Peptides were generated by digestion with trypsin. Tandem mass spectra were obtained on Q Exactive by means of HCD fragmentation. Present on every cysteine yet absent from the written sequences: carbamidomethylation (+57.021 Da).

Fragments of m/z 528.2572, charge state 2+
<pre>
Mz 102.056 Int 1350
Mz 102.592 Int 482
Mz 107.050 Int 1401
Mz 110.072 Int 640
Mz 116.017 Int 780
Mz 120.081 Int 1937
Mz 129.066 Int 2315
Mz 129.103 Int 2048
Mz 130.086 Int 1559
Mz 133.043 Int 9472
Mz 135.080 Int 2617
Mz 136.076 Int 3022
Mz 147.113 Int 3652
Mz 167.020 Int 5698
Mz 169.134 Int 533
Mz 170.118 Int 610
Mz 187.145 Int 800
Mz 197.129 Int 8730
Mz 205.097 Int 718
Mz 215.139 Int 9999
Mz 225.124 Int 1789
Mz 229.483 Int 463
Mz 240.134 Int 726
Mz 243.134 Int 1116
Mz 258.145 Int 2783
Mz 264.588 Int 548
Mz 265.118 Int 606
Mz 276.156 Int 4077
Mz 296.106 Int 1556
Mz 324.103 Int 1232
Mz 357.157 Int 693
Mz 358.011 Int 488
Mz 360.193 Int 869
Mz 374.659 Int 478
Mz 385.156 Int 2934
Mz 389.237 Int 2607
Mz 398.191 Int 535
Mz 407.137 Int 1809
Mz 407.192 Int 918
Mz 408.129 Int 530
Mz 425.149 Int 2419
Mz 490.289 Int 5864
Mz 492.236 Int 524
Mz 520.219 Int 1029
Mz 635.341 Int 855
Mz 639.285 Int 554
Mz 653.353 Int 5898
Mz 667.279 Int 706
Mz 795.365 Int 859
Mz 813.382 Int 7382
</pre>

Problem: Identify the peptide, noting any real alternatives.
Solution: EICYTLEK - 99%

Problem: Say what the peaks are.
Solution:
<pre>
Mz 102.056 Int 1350 a(1)
Mz 102.592 Int 482 ?
Mz 107.050 Int 1401 ?
Mz 110.072 Int 640 ?
Mz 116.017 Int 780 ?
Mz 120.081 Int 1937 ?
Mz 129.066 Int 2315 ?
Mz 129.103 Int 2048 y(1)-H2O
Mz 130.086 Int 1559 y(1)-NH3
Mz 133.043 Int 9472 immonium C(cam)
Mz 135.080 Int 2617 ?
Mz 136.076 Int 3022 immonium Y
Mz 147.113 Int 3652 y(1)
Mz 167.020 Int 5698 ?
Mz 169.134 Int 533 ?
Mz 170.118 Int 610 ?
Mz 187.145 Int 800 ?
Mz 197.129 Int 8730 ?
Mz 205.097 Int 718 ?
Mz 215.139 Int 9999 a(2)
Mz 225.124 Int 1789 b(2)-H2O
Mz 229.483 Int 463 ?
Mz 240.134 Int 726 ?
Mz 243.134 Int 1116 b(2)
Mz 258.145 Int 2783 y(2)-H2O
Mz 264.588 Int 548 ?
Mz 265.118 Int 606 internal-YT
Mz 276.156 Int 4077 y(2)
Mz 296.106 Int 1556 internal-CY-CO
Mz 324.103 Int 1232 internal-CY
Mz 357.157 Int 693 ?
Mz 358.011 Int 488 ?
Mz 360.193 Int 869 ?
Mz 374.659 Int 478 ?
Mz 385.156 Int 2934 b(3)-H2O
Mz 389.237 Int 2607 y(3)
Mz 398.191 Int 535 y(6)-H2O++
Mz 407.137 Int 1809 internal-CYT-H2O
Mz 407.192 Int 918 y(6)++
Mz 408.129 Int 530 ?
Mz 425.149 Int 2419 internal-CYT
Mz 490.289 Int 5864 y(4)
Mz 492.236 Int 524 ?
Mz 520.219 Int 1029 ?
Mz 635.341 Int 855 y(5)-H2O
Mz 639.285 Int 554 a(5)
Mz 653.353 Int 5898 y(5)
Mz 667.279 Int 706 b(5)
Mz 795.365 Int 859 y(6)-H2O
Mz 813.382 Int 7382 y(6)
</pre>

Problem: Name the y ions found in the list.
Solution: y1, y2, y3, y4, y5 and y6.